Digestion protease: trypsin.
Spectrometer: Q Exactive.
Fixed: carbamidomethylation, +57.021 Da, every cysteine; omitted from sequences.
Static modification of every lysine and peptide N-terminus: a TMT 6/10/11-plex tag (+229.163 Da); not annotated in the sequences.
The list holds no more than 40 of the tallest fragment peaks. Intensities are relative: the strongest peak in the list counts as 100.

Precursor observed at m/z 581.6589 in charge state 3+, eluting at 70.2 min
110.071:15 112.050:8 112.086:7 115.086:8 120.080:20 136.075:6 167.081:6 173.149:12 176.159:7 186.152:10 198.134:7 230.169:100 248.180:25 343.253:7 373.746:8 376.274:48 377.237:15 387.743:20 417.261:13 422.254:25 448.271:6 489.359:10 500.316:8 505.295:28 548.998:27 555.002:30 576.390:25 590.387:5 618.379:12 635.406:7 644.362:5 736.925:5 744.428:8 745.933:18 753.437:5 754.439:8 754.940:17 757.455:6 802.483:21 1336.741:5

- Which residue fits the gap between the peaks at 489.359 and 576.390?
  The spacing of 87.031 matches serine (S), whose residue mass is 87.032.

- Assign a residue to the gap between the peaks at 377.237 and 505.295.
  The residue matching the gap of 128.058 is glutamine (Q), residue mass 128.059.

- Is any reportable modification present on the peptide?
  Yes, the peptide bears phosphorylation on S5.

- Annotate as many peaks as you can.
  y1 = 376.27, y2 = 489.36, y3 = 576.39, y5 = 802.48, b1 = 377.24, b2 = 505.30, b3 = 618.38, b4 2+ = 387.74, b4-NH3 = 757.46, b5-H3PO4 2+ = 422.25, a3 = 590.39, p-H3PO4 3+ = 549.00, imm R-NH3 = 112.09, imm F = 120.08, cleaved tag = 230.17

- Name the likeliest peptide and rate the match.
  FQLRS(+79.97)PESLK
Match probability: 0.99
Also possible: -